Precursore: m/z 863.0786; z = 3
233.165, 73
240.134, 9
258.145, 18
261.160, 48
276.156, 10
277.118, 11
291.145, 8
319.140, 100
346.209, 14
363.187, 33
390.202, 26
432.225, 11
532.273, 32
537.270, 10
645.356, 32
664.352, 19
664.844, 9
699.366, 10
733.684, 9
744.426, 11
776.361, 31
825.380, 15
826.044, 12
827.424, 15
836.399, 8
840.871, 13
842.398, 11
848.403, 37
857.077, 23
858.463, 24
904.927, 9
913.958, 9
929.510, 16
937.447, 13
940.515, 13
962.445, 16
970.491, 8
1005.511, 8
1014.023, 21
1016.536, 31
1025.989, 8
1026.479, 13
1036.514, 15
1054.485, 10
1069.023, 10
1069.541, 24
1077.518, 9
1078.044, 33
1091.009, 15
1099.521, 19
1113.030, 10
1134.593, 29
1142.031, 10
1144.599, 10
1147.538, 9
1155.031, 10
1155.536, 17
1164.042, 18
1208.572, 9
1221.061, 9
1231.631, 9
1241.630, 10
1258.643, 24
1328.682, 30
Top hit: LFEFLEKPHVTGDVTGDTTVSEK and a calcium ion in place of two protons (+37.947 Da), position not fixed by the fragments, probable, 90%
Ions assigned:
233.165 a2
261.160 b2
363.187 y3
776.361 b13^2+
390.202 b3
857.077 precursor-H2O^3+
1099.521 y20^2+
664.352 y6
258.145 y2-H2O
1164.042 y21^2+
1155.536 y21-NH3^2+
962.445 b17^2+
825.380 y22^3+
1091.009 y20-NH3^2+
1036.514 y10
840.871 y16^2+
937.447 y9
277.118 internal FE
1113.030 b20^2+
1155.031 y21-H2O^2+
537.270 b4
1054.485 b19-H2O^2+
276.156 y2
1221.061 b22^2+
1147.538 b21-H2O^2+
904.927 b16^2+
1025.989 y19^2+
836.399 y8

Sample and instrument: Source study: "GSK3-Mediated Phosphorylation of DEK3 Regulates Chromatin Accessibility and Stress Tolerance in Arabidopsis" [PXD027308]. In terms of species, the sample is from Arabidopsis thaliana. Enzymatic digestion was performed using trypsin. Measured on Q Exactive (HCD).